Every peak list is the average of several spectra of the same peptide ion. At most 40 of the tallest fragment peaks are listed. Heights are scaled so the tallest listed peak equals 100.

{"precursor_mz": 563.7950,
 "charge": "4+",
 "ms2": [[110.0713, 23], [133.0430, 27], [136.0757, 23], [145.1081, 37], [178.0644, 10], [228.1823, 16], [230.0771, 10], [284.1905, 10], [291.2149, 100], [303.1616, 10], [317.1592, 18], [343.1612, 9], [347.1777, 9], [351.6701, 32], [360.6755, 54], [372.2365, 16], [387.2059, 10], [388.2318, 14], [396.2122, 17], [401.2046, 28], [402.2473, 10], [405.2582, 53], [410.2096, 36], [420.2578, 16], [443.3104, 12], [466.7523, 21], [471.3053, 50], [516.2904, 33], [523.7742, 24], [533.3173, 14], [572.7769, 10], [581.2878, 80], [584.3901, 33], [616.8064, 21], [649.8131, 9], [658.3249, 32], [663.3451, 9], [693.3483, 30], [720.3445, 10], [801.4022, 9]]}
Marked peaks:
110.0713	H immonium
133.0430	C(cam) immonium
136.0757	Y immonium
145.1081	whole tag
230.0771	internal ND
291.2149	y1
317.1592	b4(2+)
343.1612	internal LND
347.1777	y4(2+)
351.6701	b5-H2O(2+)
360.6755	b5(2+)
387.2059	internal LLC(cam)
388.2318	y2-NH3
401.2046	b6-H2O(2+)
405.2582	y2
410.2096	b6(2+)
466.7523	b7(2+)
516.2904	y3-NH3
523.7742	b8(2+)
533.3173	y3
572.7769	b9-NH3(2+)
581.2878	b9(2+)
616.8064	b10(2+)
658.3249	b11-H2O(2+)
693.3483	y4
720.3445	b5
801.4022	b6-H2O
Leading candidate: (itraq4)-TYSHSVLNDATLLC(cam)QNK(itraq4), probability 99%
Modifications: an iTRAQ 4-plex tag on the N-terminus, carbamidomethylation on C14 and an iTRAQ 4-plex tag on K17; Elemental formula: C91[13C]6H158N26[15N]2O31S; Bonds covered: 11 of 16

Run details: Source species: Plasmodium falciparum. Note that fragmentation was by HCD.